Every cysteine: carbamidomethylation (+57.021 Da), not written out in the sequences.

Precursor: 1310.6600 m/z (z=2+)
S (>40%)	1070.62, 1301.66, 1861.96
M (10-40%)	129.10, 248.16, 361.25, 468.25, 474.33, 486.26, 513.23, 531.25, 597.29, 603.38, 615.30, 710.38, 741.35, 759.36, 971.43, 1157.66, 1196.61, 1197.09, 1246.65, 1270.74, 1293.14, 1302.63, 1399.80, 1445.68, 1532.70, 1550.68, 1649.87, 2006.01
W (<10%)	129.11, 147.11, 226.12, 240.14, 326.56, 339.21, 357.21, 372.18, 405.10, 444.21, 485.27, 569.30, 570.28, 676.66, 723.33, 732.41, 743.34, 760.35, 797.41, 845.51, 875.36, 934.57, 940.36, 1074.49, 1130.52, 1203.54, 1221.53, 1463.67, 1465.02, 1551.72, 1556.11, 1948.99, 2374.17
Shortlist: {"EVKEEGSPDSYELSPQLEELITK": "99%"}
PTMs: none
Calculated monoisotopic mass: 2619.2803 Da
Precursor error: +9.6 ppm
Matched intensity: 76%
Bond coverage: 18 of 22
Protein match: Retinoic acid receptor gamma (RARG, P13631)
Position in protein: 170-192
Precursor neutral mass: 2619.305 Da
Fragment ions:
  129.10 y1-18
  147.11 y1
  226.12 internal PQ
  248.16 y2
  339.21 b3-18
  357.21 b3
  361.25 y3
  444.21 internal KEEG
  468.25 b4-18
  474.33 y4
  486.26 b4
  597.29 b5-18
  603.38 y5
  615.30 b5
  723.33 b13-18^2+
  732.41 y6
  741.35 b7-18
  759.36 b7
  845.51 y7
  971.43 b9
  1070.62 y9
  1130.52 b20^2+
  1157.66 y10
  1196.61 y21^2+
  1203.54 b11-18
  1221.53 b11
  1270.74 y11
  1301.66 prec-18^2+
  1399.80 y12
  1445.68 b13-18
  1463.67 b13
  1532.70 b14-18
  1550.68 b14
  1649.87 y14
  1861.96 y16
  1948.99 y17
  2006.01 y18
  2374.17 y21-18

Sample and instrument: The sample was prepared from Homo sapiens. The peptides come from proteins digested with trypsin. Precursor fragmentation: HCD.